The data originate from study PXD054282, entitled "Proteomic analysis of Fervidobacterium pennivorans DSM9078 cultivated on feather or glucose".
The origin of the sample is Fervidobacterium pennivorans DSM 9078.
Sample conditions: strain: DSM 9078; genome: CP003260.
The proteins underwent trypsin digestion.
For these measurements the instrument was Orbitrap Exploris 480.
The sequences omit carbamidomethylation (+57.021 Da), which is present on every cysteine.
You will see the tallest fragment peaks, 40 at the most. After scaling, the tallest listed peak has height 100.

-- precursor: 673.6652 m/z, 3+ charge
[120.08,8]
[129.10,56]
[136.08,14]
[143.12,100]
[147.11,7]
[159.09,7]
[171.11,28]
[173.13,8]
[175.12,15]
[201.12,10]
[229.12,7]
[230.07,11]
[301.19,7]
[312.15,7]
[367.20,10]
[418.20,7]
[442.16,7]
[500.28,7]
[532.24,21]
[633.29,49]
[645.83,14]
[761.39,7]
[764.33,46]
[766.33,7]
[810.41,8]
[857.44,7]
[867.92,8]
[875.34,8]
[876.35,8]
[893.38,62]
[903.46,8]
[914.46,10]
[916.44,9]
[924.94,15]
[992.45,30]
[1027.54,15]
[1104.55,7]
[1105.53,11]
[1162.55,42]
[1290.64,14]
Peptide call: GLNDETVKGLVEMTNNER, 0.99
Formula: C82H139N25O32S
Explained intensity: 75%
Cleavages seen: 13 of 17
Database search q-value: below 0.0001
Organism: Fervidobacterium pennivorans
Termini: one end was not made by the enzyme
Order not fixed by the main ion series: G1-L2, E5-V7, N16-E17
Ions assigned:
[120.08,8] ?
[129.10,56] ?
[136.08,14] ?
[143.12,100] a2
[147.11,7] ?
[159.09,7] ?
[171.11,28] b2
[173.13,8] int(TV-CO)
[175.12,15] y1
[201.12,10] int(TV)
[229.12,7] int(VE)
[230.07,11] ?
[301.19,7] ?
[312.15,7] ?
[367.20,10] ?
[418.20,7] y3
[442.16,7] ?
[500.28,7] ?
[532.24,21] y4
[633.29,49] y5
[645.83,14] y11(2+)
[761.39,7] ?
[764.33,46] y6
[766.33,7] ?
[810.41,8] y14(2+)
[857.44,7] b8
[867.92,8] y15(2+)
[875.34,8] ?
[876.35,8] y7-NH3
[893.38,62] y7
[903.46,8] ?
[914.46,10] b9
[916.44,9] y16-NH3(2+)
[924.94,15] y16(2+)
[992.45,30] y8
[1027.54,15] b10
[1104.55,7] ?
[1105.53,11] y9
[1162.55,42] y10
[1290.64,14] y11